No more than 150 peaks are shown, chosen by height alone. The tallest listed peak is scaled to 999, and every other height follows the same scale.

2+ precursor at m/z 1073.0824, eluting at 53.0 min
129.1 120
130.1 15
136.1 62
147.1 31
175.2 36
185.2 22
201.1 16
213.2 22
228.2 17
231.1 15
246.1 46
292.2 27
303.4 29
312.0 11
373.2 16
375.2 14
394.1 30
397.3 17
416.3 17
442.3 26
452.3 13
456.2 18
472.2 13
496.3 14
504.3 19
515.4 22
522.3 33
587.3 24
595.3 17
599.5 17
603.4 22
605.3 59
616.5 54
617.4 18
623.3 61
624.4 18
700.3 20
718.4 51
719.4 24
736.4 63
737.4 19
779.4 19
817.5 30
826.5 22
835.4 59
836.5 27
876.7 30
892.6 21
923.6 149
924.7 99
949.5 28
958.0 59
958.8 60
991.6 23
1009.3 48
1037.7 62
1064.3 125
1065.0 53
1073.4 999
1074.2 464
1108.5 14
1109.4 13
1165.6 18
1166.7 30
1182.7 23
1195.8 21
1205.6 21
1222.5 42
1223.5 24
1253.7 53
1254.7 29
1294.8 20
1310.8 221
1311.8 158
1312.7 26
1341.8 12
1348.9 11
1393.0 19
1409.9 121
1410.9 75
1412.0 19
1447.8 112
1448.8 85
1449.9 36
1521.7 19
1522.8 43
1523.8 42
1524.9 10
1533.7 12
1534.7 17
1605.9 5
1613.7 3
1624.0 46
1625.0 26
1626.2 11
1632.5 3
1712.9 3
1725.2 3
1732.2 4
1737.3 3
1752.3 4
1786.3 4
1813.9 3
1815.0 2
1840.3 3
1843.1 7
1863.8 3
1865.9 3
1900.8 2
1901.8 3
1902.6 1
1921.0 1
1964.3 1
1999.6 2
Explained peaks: 147.1 y1, 303.4 y2, 416.3 y3, 515.4 y4, 616.5 y5, 826.5 y7, 923.6 y8, 1037.7 y9, 1166.7 y10, 1253.7 y11, 1310.8 y12, 1409.9 y13, 1522.8 y14, 1624.0 y15, 876.7 y16 2+, 231.1 b2, 394.1 b3, 522.3 b4, 623.3 b5, 736.4 b6, 835.4 b7, 892.6 b8, 1108.5 b10, 1222.5 b11, 1843.1 b17, 129.1 y1-H2O, 599.5 y5-NH3, 1605.9 y15-H2O, 213.2 b2-H2O, 504.3 b4-H2O, 605.3 b5-H2O, 718.4 b6-H2O, 817.5 b7-H2O, 1205.6 b11-NH3, 595.3 a5, 1064.3 prec-H2O 2+, 136.1 imm Y, 617.4 y5 iso1, 624.4 b5 iso1, 737.4 b6 iso1, 836.5 b7 iso1, 924.7 y8 iso1, 1223.5 b11 iso1, 1254.7 y11 iso1, 1311.8 y12 iso1, 1410.9 y13 iso1, 1523.8 y14 iso1, 1625.0 y15 iso1
Top candidate: DDYKTLVGSENPPLTVIRK, probability 99%
Mods: none | Chemical formula: C95H157N25O31 | Calculated mass: 2144.1477 Da | Protein match: Ras GTPase-activating-like protein IQGAP2 (IQGAP2, Q13576) | Location: 768-786 | Observed mass: 2144.150 Da

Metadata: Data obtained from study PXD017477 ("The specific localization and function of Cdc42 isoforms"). The sample material stems from Homo sapiens. For digestion, trypsin was used. Fragmentation: HCD; instrument: Orbitrap Fusion. Fragments were measured at unit resolution, so match them within 0.5 m/z.